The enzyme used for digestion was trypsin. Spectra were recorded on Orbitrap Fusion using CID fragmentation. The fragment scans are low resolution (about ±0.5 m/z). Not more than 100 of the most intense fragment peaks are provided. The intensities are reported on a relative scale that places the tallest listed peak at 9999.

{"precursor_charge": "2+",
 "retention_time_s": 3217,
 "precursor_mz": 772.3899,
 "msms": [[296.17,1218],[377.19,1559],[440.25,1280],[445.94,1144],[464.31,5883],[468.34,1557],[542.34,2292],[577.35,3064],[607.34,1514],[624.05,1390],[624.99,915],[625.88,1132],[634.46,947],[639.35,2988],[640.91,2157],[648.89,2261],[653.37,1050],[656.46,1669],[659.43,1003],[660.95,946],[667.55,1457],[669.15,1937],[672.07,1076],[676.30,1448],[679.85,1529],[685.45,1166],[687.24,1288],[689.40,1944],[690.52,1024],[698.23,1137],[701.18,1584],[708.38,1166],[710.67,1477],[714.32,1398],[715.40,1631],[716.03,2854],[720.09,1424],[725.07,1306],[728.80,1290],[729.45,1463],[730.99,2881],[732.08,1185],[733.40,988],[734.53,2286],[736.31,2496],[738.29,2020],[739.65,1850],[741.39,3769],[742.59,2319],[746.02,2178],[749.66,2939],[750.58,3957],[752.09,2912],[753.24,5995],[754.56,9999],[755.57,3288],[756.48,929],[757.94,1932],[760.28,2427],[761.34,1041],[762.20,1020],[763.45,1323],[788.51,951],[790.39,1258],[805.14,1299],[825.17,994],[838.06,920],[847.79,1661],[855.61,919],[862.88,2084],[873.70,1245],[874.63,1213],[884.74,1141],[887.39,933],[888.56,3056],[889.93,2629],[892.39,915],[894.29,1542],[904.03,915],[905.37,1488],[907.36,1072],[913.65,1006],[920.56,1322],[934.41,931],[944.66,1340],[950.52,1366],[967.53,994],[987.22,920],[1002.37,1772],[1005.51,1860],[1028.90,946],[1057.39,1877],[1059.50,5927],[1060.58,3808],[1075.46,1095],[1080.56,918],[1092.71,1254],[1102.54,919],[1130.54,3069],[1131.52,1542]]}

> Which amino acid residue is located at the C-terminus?
Arginine (R).

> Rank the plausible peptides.
LGDQAGNDPVLSAMR
ID confidence: 99%
Other possibilities: none

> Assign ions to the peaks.
ion	m/z
y3 +AMR	377.19
y4 +S	464.31
y5 +L	577.35
y8 +DPV	888.56
y10 +GN	1059.50
y11 +A	1130.54
b6	542.34
b10	967.53
b11 +L	1080.56
y6-NH3	659.43
b5-NH3	468.34
b7-NH3	639.35
b10-NH3	950.52
precursor-H2O++	763.45
y10 M+1	1060.58
y11 M+1	1131.52

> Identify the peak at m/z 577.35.
m/z 577.35 is identified as y5, representing the last 5 residues (LSAMR), charge 1+.

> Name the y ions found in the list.
y3, y4, y5, y8, y10 and y11.

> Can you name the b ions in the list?
b6, b10 and b11.

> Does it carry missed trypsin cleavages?
The peptide contains none.